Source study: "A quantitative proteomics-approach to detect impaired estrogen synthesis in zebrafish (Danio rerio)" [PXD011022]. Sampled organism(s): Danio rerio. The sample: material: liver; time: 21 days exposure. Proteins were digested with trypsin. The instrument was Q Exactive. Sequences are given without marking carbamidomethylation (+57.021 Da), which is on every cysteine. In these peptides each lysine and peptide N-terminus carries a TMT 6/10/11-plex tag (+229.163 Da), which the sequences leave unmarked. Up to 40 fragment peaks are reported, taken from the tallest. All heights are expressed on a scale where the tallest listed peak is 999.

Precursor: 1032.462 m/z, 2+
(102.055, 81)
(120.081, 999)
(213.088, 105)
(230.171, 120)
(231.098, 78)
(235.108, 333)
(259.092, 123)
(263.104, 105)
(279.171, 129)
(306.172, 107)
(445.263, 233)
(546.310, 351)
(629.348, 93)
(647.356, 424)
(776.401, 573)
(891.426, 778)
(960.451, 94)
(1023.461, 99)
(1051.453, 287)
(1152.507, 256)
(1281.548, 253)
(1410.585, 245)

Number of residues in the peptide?
Number of residues: 15.

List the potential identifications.
SQTTEDCTEELFDFL
Reliability: 99%
Competing matches: none

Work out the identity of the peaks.
120.081 = Imm-F, 891.426 = b6, 776.401 = b5, 647.356 = b4, 546.310 = b3, 235.108 = internal FD-CO, 1051.453 = b7, 1152.507 = b8, 1281.548 = b9, 1410.585 = b10, 445.263 = b2, 279.171 = y2, 259.092 = internal EE, 230.171 = intact tag, 213.088 = internal TE-H2O, 263.104 = internal FD, 1023.461 = p-H2O 2+, 629.348 = b4-H2O, 102.055 = Imm-E, 231.098 = internal TE

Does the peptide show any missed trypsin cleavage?
No site was missed.

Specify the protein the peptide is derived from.
Cytochrome b-c1 complex subunit 6 (uqcrh, Q3B750), residues 60 to 74.

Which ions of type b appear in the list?
b2, b3, b4, b5, b6, b7, b8, b9 and b10.